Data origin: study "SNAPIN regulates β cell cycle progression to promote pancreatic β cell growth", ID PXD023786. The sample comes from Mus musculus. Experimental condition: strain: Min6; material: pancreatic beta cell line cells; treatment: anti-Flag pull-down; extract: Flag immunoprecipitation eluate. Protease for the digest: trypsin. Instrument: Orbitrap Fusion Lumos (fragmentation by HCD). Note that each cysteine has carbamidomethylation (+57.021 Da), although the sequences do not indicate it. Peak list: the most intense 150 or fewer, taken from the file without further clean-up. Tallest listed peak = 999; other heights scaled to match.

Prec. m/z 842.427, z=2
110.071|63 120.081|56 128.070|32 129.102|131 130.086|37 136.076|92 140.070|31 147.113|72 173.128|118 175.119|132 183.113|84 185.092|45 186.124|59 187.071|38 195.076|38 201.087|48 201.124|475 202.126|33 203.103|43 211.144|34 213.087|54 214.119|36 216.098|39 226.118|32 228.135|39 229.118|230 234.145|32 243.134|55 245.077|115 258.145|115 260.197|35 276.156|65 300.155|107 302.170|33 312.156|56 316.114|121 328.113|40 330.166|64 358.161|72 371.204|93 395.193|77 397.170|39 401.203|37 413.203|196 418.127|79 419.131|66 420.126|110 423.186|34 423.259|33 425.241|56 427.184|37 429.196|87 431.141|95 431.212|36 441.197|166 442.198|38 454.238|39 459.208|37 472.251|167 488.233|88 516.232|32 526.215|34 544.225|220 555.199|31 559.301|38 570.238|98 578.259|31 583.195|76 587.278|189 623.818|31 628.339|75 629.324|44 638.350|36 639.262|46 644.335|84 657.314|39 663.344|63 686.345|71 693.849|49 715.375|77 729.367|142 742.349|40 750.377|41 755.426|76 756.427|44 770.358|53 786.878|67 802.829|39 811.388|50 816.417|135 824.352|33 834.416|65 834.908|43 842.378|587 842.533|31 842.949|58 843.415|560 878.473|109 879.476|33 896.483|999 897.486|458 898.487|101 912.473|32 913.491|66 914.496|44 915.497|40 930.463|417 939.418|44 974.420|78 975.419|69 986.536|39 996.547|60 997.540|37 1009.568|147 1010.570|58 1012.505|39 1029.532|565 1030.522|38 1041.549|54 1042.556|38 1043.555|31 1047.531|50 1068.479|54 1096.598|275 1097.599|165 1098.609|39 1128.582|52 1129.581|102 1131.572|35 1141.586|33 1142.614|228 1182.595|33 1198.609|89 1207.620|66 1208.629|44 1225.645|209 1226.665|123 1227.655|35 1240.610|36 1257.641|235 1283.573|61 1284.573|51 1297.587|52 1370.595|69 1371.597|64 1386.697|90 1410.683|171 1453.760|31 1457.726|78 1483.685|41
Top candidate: ETN(+0.98)LESLPLVDTHSK
Chance of being right: 98%
Alternative assignments: none
Modifications: deamidation on N3
Matched intensity: 32%
Backbone bonds with an ion: 11 of 14
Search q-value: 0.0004
Protein match: Vimentin (Vim, P20152)
Location: 425-439
Species: Mus musculus
Neutral mass: 1682.839 Da
Order not shown by the fragments: E1-T2, N3-L4, P8-L9
Labelled peaks:
896.483,y8+
897.486,y8+ isotope
1096.598,y10+
1225.645,y11+
587.278,y5+
472.251,y4+
441.197,b4-H2O+
1097.599,y10+ isotope
1009.568,y9+
129.102,y1-H2O+
878.473,y8-H2O+
898.487,y8+ 2nd isotope
570.238,b5-H2O+
371.204,y3+
147.113,y1+
358.161,internal N(+0.98)LE
686.345,y6+
1207.620,y11-H2O+
330.166,internal TN(+0.98)L
663.344,internal PLVDTH
110.071,H immonium
1010.570,y9+ isotope
312.156,internal TN(+0.98)L-H2O
425.241,internal PLVD
213.087,b2-H2O+
770.358,b7-H2O+
1208.629,y11-H2O+ isotope
203.103,a2+
328.113,b3-H2O+
1098.609,y10+ 2nd isotope
454.238,y4-H2O+
442.198,b4-H2O+ isotope
459.208,b4+
130.086,y1-NH3+
431.212,a4+
879.476,y8-H2O+ isotope
234.145,y2+
1453.760,y13+